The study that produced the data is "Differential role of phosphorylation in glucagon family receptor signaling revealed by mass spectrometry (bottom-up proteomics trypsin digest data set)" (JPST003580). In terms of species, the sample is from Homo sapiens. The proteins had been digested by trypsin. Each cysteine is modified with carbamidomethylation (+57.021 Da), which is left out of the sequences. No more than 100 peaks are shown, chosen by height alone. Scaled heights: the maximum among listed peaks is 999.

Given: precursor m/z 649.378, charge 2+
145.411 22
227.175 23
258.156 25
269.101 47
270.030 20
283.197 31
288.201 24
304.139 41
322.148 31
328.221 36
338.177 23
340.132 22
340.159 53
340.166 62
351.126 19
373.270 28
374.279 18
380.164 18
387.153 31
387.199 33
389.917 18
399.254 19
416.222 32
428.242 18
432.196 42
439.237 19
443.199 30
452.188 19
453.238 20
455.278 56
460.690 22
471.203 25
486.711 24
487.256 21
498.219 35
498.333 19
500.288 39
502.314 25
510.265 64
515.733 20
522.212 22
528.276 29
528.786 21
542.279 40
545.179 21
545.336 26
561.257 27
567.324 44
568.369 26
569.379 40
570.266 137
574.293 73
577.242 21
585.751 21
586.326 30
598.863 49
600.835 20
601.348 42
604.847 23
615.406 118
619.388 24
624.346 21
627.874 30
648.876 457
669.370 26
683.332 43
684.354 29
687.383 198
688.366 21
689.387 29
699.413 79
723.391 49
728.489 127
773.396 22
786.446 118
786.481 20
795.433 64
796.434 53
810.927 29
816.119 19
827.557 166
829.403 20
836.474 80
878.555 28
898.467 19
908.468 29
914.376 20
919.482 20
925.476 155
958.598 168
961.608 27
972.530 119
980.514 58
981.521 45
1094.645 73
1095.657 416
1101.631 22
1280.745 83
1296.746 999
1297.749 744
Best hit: TTHMVLLEIIK
Confidence in the match: 99%
Runners-up: n/a
Formula: C59H104N14O16S; Calculated monoisotopic mass: 1296.7475 Da; Intensity explained: 33%; Backbone bonds with an ion: 8 of 10; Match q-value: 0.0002; Order not fixed by the main ion series: I9-K11
Annotated peaks: 502.314 y4 | 615.406 y5 | 728.489 y6 | 827.557 y7 | 958.598 y8 | 1095.657 y9 | 598.863 y10^2 | 340.159 b3 | 471.203 b4 | 570.266 b5 | 925.476 b8 | 322.148 b3-H2O | 567.324 b10-H2O^2 | 1297.749 precursor